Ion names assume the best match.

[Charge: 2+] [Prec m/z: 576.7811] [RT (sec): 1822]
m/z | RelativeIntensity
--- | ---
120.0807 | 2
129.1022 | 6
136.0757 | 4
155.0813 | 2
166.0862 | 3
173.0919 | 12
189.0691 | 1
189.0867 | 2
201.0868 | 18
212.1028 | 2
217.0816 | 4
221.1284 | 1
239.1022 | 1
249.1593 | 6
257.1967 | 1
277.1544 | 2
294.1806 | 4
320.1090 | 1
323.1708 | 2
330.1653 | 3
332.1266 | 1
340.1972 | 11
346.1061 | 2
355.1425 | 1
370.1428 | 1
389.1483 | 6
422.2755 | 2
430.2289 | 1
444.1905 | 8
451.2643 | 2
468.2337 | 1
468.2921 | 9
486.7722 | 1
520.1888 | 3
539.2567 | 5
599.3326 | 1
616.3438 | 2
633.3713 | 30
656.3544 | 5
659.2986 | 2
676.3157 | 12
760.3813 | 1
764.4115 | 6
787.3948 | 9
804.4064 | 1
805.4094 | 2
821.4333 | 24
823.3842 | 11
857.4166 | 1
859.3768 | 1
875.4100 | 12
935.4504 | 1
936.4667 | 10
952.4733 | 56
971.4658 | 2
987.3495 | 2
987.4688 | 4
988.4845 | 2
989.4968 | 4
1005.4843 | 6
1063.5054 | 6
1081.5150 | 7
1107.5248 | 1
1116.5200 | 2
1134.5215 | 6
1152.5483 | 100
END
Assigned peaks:
1152.5483  p
952.4733  y8
633.3713  y5
821.4333  y7
201.0868  b2
173.0919  a2
340.1972  PNK internal
468.2921  PNKK internal
1081.5150  y9
389.1483  b4
1063.5054  y9-H2O
764.4115  y6
987.4688  b9
294.1806  y2
166.0862  y1
520.1888  b5
212.1028  PN internal
422.2755  y3
616.3438  y5-NH3
120.0807  F immonium
277.1544  y2-NH3
189.0691  MG internal
332.1266  b3
320.1090  MGM internal
257.1967  KK internal
859.3768  b8
804.4064  y7-NH3
935.4504  y8-NH3
Peptide: AEMGMPNKKF (prob. 99%)
Formula: C50H81N13O14S2
Explained intensity: 68%
Protein's organism: Homo sapiens

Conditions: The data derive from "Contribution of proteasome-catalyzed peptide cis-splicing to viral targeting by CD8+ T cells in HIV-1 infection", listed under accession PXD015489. The biological material was derived from Homo sapiens. The study asks whether proteasome-catalyzed peptide cis-splicing generates HLA class I-bound HIV-1 epitopes on infected cells. HLA-I peptides were immunoprecipitated from HIV-1-infected and uninfected human cell lines (C8166 T cells and CD4.221 single HLA allele transfectants) and sequenced de novo by LC-MS/MS to find spliced viral peptides. Digestion protocol: none (no protease). Data were collected on Orbitrap Fusion Lumos.